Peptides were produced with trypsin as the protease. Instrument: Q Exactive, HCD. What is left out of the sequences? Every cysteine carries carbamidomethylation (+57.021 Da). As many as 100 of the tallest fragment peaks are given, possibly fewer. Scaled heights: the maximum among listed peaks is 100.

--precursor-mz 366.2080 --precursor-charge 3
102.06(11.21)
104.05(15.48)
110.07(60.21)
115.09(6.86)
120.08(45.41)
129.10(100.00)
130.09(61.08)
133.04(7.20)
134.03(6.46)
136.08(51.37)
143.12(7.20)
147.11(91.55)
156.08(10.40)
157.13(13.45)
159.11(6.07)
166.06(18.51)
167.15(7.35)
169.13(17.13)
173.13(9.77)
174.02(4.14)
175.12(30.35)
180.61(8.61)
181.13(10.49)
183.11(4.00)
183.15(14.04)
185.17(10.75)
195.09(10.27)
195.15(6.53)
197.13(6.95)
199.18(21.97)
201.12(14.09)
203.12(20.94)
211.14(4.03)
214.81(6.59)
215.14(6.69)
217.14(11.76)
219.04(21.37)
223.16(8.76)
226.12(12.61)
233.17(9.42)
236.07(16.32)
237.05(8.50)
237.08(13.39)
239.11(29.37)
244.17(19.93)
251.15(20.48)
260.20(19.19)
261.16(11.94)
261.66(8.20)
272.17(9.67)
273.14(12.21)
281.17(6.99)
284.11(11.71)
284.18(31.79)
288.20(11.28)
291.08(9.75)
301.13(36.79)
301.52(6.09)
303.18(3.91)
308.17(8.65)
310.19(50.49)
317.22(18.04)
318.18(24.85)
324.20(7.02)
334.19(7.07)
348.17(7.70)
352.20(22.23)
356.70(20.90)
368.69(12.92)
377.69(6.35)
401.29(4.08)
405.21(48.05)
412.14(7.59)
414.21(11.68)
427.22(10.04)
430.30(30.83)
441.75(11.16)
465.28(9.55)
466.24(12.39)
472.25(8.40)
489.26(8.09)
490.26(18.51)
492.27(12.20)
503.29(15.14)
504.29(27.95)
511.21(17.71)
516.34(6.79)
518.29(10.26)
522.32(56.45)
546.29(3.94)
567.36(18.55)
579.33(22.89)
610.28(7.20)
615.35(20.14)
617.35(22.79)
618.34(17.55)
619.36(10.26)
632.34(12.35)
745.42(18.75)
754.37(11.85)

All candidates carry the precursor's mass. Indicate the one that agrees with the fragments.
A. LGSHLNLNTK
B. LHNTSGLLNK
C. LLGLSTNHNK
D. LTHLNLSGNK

D - LTHLNLSGNK. For the b and y ions, the match counts are 2 for A, 6 for B, 3 for C and 13 for D.

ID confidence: almost certain, 99%
Identified fragments:
mz,ion
129.10,y1-H2O
147.11,y1
130.09,y1-NH3
110.07,imm(H)
405.21,y4
318.18,y3
579.33,b5
352.20,b3
745.42,y7
466.24,int THLN
632.34,y6
492.27,y9++
261.16,y2
441.75,y8++
518.29,y5
465.28,b4
334.19,b3-H2O
197.13,b2-H2O
215.14,b2